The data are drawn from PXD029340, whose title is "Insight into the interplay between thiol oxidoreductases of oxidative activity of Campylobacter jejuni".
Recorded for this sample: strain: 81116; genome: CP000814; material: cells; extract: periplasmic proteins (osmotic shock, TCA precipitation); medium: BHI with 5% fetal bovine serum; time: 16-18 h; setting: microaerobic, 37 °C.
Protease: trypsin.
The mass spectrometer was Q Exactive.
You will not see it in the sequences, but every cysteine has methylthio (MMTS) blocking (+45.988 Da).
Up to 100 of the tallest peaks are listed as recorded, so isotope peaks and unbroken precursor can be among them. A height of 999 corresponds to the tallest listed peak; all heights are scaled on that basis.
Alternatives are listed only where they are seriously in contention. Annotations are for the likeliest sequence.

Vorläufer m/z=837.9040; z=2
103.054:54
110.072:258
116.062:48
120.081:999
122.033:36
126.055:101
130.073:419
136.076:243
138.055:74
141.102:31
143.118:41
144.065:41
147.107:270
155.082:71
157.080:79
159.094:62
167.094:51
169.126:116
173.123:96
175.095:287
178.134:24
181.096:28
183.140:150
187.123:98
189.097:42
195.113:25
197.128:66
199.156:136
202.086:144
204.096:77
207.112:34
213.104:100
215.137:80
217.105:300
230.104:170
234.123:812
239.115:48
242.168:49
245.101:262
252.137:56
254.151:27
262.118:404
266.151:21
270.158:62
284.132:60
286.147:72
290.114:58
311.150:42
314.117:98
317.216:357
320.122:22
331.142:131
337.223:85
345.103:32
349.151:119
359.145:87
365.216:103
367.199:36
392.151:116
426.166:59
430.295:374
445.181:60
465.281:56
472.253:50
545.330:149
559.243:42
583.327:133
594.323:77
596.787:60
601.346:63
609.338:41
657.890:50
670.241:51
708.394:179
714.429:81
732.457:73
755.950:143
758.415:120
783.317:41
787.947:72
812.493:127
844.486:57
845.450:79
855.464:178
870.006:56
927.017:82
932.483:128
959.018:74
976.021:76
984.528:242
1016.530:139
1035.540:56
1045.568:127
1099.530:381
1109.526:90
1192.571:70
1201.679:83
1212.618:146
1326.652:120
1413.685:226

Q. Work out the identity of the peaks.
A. y3 +GLK (317.216), y4 +I (430.295), y5 +D (545.330), y6 +Y (708.394), y7 +F (855.464), y9 +DE (1099.530), y10 +L (1212.618), y11 +N (1326.652), y12 +S (1413.685), b2 +NF (262.118), b3 +S (349.151), b3-H2O (331.142), b4-H2O (445.181), b5-NH3 (559.243), a2 (234.123), internal-FYD (426.166), imm F (120.081), imm Y (136.076)

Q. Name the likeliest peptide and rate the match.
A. NFSNLDEFYDIGLK (confidence 99%)

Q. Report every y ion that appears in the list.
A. y3, y4, y5, y6, y7, y9, y10, y11 and y12.

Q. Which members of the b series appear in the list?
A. b2 and b3.